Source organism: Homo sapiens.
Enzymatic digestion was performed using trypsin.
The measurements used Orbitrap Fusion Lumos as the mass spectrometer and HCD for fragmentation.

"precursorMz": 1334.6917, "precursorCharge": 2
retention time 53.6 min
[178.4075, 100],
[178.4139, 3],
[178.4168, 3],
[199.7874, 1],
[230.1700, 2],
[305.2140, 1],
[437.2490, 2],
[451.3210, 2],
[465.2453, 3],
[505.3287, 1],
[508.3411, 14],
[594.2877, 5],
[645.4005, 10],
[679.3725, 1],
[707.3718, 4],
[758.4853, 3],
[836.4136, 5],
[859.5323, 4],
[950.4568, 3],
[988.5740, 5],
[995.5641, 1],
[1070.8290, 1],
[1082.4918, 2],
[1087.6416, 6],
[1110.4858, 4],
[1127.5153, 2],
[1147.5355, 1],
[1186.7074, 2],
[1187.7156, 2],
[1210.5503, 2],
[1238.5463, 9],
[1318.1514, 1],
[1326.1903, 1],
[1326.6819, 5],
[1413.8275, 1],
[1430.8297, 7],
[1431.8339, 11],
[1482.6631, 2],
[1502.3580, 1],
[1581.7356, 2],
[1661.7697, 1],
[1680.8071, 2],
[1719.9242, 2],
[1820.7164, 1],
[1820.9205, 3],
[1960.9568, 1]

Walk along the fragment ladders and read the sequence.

The precursor sits at m/z 1334.6917 with charge 2+, so the neutral mass is 2667.369 Da.

y ladder from the C-terminus, baseline water + proton = 19.018:
y1 451.3210: +432.3032 = K(+304.21)
y2 508.3411: +57.0201 = G
y3 645.4005: +137.0594 = H
y4 758.4853: +113.0848 = L/I
y5 859.5323: +101.0470 = T
y6 988.5740: +129.0417 = E
y7 1087.6416: +99.0676 = V
y8 1186.7074: +99.0658 = V
y10 1430.8297: +244.1223 = perhaps F + P, or L/I + M (order unknown)
The whole peptide (MH+) lies 1237.55 above the last y ion, matching an unread stretch

b series (read from the N-terminus; start 1.007, a proton):
b1 465.2453: +464.2380 = C(+57.02) with the terminal +304.21
b2 594.2877: +129.0424 = E
b3 707.3718: +113.0841 = L/I
b4 836.4136: +129.0418 = E
b5 950.4568: +114.0432 = N
b6 1110.4858: +160.0290 = C(+57.02)
b7 1238.5463: +128.0605 = Q
b9 1482.6631: +244.1168 = perhaps F + P, or L/I + M (order unknown)
b10 1581.7356: +99.0725 = V
b11 1680.8071: +99.0715 = V

What the steps support is [+304.2071]-C[+57.0215]ELENC[+57.0215]Q[244.1168 Da]VVETLHGK[+304.2071]; they leave the rest open. Leu and Ile weigh the same, so both are written L.

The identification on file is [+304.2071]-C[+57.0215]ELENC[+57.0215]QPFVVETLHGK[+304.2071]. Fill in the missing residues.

The gap of 244.1168 is PF, calculated 244.121.
Calculated mass 2667.365 Da; observed 2667.369 Da.

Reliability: 99%
Ion assignments: whole tag (305.2140), a1 (437.2490), y1 (451.3210), b1 (465.2453), y2 (508.3411), b2 (594.2877), y3 (645.4005), a3 (679.3725), b3 (707.3718), y4 (758.4853), b4 (836.4136), y5 (859.5323), b5 (950.4568), y6 (988.5740), a6 (1082.4918), y7 (1087.6416), b6 (1110.4858), y8 (1186.7074), y8 13C (1187.7156), a7 (1210.5503), b7 (1238.5463), y10 (1430.8297), y10 13C (1431.8339), b9 (1482.6631), b10 (1581.7356), b11 (1680.8071)